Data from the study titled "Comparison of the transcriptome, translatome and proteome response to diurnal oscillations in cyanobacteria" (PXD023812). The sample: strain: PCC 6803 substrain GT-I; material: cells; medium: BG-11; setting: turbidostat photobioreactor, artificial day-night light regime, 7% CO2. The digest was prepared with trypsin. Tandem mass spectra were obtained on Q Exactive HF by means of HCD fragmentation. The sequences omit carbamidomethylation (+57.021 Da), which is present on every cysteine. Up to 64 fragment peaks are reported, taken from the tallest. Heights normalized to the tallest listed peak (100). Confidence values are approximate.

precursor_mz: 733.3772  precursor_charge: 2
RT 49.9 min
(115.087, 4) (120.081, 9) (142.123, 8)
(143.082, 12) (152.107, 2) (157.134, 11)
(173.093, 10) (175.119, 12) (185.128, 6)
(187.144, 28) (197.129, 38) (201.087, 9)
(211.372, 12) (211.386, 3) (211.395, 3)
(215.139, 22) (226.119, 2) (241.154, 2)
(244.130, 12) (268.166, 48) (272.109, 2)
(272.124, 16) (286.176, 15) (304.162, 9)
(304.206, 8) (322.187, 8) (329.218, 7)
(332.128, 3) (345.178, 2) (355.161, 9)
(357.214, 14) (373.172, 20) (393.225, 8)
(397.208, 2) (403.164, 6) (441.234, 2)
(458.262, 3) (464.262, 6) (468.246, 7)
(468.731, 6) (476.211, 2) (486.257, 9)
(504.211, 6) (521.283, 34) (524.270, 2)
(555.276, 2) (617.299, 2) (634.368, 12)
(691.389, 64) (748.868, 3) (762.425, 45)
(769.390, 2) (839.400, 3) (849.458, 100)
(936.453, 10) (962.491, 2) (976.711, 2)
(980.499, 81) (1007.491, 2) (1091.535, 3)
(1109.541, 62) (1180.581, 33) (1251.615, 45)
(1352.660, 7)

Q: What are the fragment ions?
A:
mz,ion
175.119,y1 +R
322.187,y2 +F
393.225,y3 +A
464.262,y4 +A
521.283,y5 +G
634.368,y6 +L
691.389,y7 +G
762.425,y8 +A
849.458,y9 +S
980.499,y10 +M
1109.541,y11 +E
555.276,y11^2
1180.581,y12 +A
1251.615,y13 +A
1352.660,y14 +T
215.139,b2 +IT
286.176,b3 +A
357.214,b4 +A
486.257,b5 +E
617.299,b6 +M
962.491,y10-H2O
1091.535,y11-H2O
197.129,b2-H2O
268.166,b3-H2O
468.246,b5-H2O
187.144,a2
329.218,a4
458.262,a5
115.087,int. AA-CO
143.082,int. AA
173.093,int. TA
201.087,int. AE
226.119,int. TAA-H2O
244.130,int. TAA
272.124,int. AAE
332.128,int. AEM
373.172,int. TAAE
403.164,int. AAEM
120.081,imm. F

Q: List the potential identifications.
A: ITAAEMSAGLGAAFR (0.99)

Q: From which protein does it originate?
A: Transaldolase (tal, P72797), residues 372 to 386.

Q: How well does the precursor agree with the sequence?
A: The theoretical value, m/z 733.3770, yields a relative error of +0.2 ppm.

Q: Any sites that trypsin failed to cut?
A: No missed cleavages.

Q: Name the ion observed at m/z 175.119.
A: m/z 175.119 represents y1, namely the last residue (R), charge 1+.